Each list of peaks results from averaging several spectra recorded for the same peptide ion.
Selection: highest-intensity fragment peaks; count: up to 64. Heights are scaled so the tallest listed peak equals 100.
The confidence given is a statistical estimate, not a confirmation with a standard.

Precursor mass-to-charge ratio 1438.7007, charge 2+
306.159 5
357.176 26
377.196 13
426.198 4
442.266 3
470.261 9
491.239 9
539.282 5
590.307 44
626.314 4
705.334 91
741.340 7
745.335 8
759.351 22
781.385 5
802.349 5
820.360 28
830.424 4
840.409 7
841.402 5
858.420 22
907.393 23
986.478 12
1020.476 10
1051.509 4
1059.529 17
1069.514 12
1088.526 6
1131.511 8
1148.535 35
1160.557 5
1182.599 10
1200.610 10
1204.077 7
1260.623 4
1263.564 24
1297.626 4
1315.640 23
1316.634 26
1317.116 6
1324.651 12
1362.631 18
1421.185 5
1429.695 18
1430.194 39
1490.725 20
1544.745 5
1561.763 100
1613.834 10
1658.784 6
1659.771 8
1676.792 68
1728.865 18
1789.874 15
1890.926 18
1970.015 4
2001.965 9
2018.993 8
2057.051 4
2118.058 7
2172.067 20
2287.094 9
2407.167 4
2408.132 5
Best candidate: IDQLSSDVQTLN[Deamidated]AKVDQLSN[Deamidated]DVNAMR (high)
Modified residues: deamidation on N12 and deamidation on N20
Calculated mass: 2875.3869 Da
Intensity explained: 96%
Protein: Major outer membrane lipoprotein Lpp (lpp, P69776)
Location: 27-52
Organism: Escherichia coli
Assigned peaks: 306.159 y2 +MR | 377.196 y3 +A | 491.239 y4 +N | 590.307 y5 +V | 705.334 y6 +D | 820.360 y7 +N[Deamidated] | 907.393 y8 +S | 1020.476 y9 +L | 1148.535 y10 +Q | 1263.564 y11 +D | 1362.631 y12 +V | 1490.725 y13 +K | 1561.763 y14 +A | 781.385 y14 2+ | 1676.792 y15 +N[Deamidated] | 1789.874 y16 +L | 1890.926 y17 +T | 2018.993 y18 +Q | 2118.058 y19 +V | 1059.529 y19 2+ | 1160.557 y21 2+ +SD | 1204.077 y22 2+ +S | 1260.623 y23 2+ +L | 1324.651 y24 2+ +Q | 357.176 b3 +IDQ | 470.261 b4 +L | 759.351 b7 +SSD | 858.420 b8 +V | 986.478 b9 +Q | 1200.610 b11 +TL | 1315.640 b12 +N[Deamidated] | 1613.834 b15 +AKV | 1728.865 b16 +D | 1970.015 b18 +QL | 2057.051 b19 +S | 2172.067 b20 +N[Deamidated] | 2287.094 b21 +D | 802.349 y7-H2O | 1131.511 y10-NH3 | 1544.745 y14-NH3 | 1658.784 y15-H2O | 1659.771 y15-NH3 | 2001.965 y18-NH3 | 539.282 b5-H2O | 626.314 b6-H2O | 741.340 b7-H2O | 840.409 b8-H2O | 1069.514 b10-H2O | 1182.599 b11-H2O | 1297.626 b12-H2O | 442.266 a4 | 830.424 a8 | 1429.695 prec-H2O 2+ | 1430.194 prec-NH3 2+ | 841.402 b8-H2O M+1 | 1316.634 b12 M+1

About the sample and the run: The analysed material came from Escherichia coli. Ions fragmented via HCD.